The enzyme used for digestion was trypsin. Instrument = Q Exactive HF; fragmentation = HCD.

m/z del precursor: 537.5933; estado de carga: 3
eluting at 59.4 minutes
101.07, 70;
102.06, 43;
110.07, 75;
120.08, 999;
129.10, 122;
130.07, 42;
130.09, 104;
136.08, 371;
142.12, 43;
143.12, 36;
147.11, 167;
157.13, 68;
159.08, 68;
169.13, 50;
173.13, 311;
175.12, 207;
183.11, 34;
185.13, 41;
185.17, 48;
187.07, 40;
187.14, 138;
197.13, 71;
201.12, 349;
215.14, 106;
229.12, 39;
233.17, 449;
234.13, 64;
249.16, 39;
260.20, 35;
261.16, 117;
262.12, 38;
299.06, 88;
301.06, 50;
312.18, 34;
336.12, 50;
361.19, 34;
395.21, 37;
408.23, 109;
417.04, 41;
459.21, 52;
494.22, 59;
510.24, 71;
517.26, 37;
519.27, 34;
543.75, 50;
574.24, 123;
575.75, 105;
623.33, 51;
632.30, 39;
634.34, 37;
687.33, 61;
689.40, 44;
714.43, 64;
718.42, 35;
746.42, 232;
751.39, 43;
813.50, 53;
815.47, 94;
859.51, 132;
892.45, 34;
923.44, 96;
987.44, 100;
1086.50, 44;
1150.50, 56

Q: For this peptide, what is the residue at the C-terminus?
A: Arginine (R).

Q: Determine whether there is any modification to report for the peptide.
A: Yes, specifically oxidation on M11.

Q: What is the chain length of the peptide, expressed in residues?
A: 13 amino acid residues.

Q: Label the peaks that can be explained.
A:
- y1+ +R, 175.12
- y2+ +H, 312.18
- y3+ +M(+15.99), 459.21
- y4+ +D, 574.24
- y5+ +I, 687.33
- y8+ +GDQ, 987.44
- y8++, 494.22
- y9+ +Y, 1150.50
- y9++, 575.75
- y10++ +L, 632.30
- b2+ +FL, 261.16
- y3-CH4SO+, 395.21
- y4-CH4SO+, 510.24
- y5-CH4SO+, 623.33
- y8-CH4SO+, 923.44
- y9-CH4SO+, 1086.50
- y9-CH4SO++, 543.75
- a2+, 233.17
- internal-LS-CO, 173.13
- internal-LS-H2O, 183.11
- internal-LS, 201.12
- internal-ID, 229.12
- internal-YGD, 336.12
- Q immonium, 101.07
- H immonium, 110.07
- F immonium, 120.08
- Y immonium, 136.08

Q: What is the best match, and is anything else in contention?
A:
  FLSLYGDQIDM(+15.99)HR - very strong

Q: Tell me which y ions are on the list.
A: y1, y2, y3, y4, y5, y8, y9 and y10.

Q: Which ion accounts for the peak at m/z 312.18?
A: The peak at m/z 312.18 is y2+: the last 2 residues (HR), charge 1+.